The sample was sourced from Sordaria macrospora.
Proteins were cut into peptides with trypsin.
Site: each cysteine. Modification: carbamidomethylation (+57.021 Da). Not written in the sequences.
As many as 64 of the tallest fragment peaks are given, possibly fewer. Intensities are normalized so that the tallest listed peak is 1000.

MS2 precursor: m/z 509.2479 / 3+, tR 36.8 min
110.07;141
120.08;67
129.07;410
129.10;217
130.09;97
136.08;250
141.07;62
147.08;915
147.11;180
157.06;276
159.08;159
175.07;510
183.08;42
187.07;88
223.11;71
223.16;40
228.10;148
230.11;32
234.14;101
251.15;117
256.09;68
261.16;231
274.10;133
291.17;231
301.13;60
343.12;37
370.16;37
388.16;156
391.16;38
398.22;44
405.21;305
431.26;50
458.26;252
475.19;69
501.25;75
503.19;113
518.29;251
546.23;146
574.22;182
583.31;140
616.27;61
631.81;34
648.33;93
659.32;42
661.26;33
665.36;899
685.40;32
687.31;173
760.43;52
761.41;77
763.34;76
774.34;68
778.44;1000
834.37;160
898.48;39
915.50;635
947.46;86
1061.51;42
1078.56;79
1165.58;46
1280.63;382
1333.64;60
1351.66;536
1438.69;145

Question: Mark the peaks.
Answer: y1 +K at 147.11 | y2 +S at 234.14 | y3 +G at 291.17 | y4 +N at 405.21 | y5 +I at 518.29 | y6 +F at 665.36 | y7 +L at 778.44 | y8 +H at 915.50 | y8^2 at 458.26 | y9 +Y at 1078.56 | y10^2 +S at 583.31 | y11 +D at 1280.63 | y12 +A at 1351.66 | y13 +S at 1438.69 | b2 +SS at 175.07 | y1-18 at 129.10 | y1-17 at 130.09 | y7-18 at 760.43 | y7-17 at 761.41 | y8-17 at 898.48 | y11-18^2 at 631.81 | b2-18 at 157.06 | b3-18 at 228.10 | b4-18 at 343.12 | a2 at 147.08 | int SA-18 at 141.07 | int SA at 159.08 | int AD at 187.07 | int HL-28 at 223.16 | int HL at 251.15 | int SAD-18 at 256.09 | int LF at 261.16 | int SAD at 274.10 | int YH at 301.13 | int SYH at 388.16 | int HLF at 398.22 | immonium F at 120.08 | immonium Y at 136.08

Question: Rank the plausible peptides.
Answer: SSADSYHLFINGSK 99%

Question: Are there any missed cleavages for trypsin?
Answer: Missed sites: 0.

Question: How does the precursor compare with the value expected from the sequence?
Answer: The expected m/z is 509.2476, making the error +0.7 ppm.